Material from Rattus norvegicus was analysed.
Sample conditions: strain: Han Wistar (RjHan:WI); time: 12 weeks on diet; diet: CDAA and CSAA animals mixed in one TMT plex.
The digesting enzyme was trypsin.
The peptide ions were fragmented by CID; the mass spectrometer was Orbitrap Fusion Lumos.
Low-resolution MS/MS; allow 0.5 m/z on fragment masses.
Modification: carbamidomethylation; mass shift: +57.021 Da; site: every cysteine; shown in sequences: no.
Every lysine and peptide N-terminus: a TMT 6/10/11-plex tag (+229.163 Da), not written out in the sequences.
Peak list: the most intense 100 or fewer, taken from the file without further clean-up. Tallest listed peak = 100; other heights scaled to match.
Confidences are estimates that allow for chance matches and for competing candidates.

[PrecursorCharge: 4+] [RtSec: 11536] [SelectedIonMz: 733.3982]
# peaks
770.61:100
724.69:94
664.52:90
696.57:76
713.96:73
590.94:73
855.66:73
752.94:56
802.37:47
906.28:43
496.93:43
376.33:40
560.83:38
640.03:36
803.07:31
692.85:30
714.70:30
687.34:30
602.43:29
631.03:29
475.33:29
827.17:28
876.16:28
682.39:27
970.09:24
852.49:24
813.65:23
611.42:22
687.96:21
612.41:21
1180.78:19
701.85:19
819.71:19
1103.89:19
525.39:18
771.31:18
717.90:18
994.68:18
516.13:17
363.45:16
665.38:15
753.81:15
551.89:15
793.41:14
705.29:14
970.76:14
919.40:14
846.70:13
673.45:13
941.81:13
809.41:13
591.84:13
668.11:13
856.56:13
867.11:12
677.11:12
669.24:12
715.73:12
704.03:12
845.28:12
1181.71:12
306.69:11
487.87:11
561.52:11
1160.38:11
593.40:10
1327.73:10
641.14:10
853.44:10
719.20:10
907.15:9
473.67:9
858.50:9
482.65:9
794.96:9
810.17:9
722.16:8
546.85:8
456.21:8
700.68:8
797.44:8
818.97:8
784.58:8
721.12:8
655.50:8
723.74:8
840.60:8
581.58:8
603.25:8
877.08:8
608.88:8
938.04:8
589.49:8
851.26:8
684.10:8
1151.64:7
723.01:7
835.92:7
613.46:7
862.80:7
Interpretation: VYFTDHGATGILVFPNEDLHVK
Match confidence: near certain
Theoretical neutral mass: 2929.5744 Da; Matched intensity: 51%; Bonds covered: 14 of 21; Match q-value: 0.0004; Source protein: Legumain (Lgmn, Q9R0J8); Peptide ends: one end was not made by the enzyme
Assignments: 363.45 = y4++, 376.33 = y1, 475.33 = y2, 496.93 = b6++, 525.39 = b7++, 560.83 = b8++, 590.94 = y8++, 611.42 = a3 or b9++, 640.03 = b10++, 664.52 = y9++, 692.85 = y17+++, 696.57 = b11++, 713.96 = y10++, 752.94 = b12++, 770.61 = y11++, 802.37 = b13++, 827.17 = y12++, 840.60 = y5, 855.66 = y13++ or b5, 876.16 = b14++, 906.28 = y14++, 941.81 = y15++, 970.09 = y16++, 1103.89 = b18++, 1160.38 = b19++, 1180.78 = y8, 1181.71 = y8 isotope, 1327.73 = y9